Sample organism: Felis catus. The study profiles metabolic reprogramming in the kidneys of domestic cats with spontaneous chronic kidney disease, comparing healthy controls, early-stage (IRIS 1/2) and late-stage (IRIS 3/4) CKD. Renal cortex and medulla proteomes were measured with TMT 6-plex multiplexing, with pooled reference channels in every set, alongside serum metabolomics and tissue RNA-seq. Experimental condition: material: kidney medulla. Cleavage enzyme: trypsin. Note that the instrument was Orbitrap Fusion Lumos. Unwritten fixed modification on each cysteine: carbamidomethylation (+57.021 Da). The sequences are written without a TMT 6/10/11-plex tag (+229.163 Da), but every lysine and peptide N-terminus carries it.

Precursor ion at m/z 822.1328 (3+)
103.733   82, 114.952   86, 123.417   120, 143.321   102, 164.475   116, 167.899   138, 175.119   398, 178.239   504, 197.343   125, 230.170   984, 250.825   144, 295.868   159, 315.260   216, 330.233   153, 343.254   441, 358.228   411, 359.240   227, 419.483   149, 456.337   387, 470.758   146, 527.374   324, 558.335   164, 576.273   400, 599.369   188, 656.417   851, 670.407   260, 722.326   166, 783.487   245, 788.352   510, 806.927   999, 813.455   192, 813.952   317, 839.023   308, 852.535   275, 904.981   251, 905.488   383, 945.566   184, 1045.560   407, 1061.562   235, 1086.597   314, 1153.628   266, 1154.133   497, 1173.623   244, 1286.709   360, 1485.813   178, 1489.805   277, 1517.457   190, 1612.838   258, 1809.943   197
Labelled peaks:
175.119,y1 +R
576.273,y5
788.352,y7 +PD
1612.838,y13
806.927,y13(2+)
904.981,y15(2+) +PV
1061.562,y18(2+) +LAE
343.254,b1 +L
456.337,b2 +L
527.374,b3 +A
656.417,b4 +E
852.535,b6 +PV
839.023,b12(2+)
315.260,a1
230.170,cleaved tag
905.488,y15(2+) isotope
Match: LLAEPVPGIKAEPDESNAR
Conf.: 0.90
Modified residues: only the fixed ones
Calculated mass: 2463.3739 Da
Bonds covered: 8 of 18
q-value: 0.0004
Protein: Ubiquitin conjugating enzyme E2 N (UBE2N, A0ABI7ZMK5)
Location: 25-43
Organism: Felis catus
Measured neutral mass: 2463.377 Da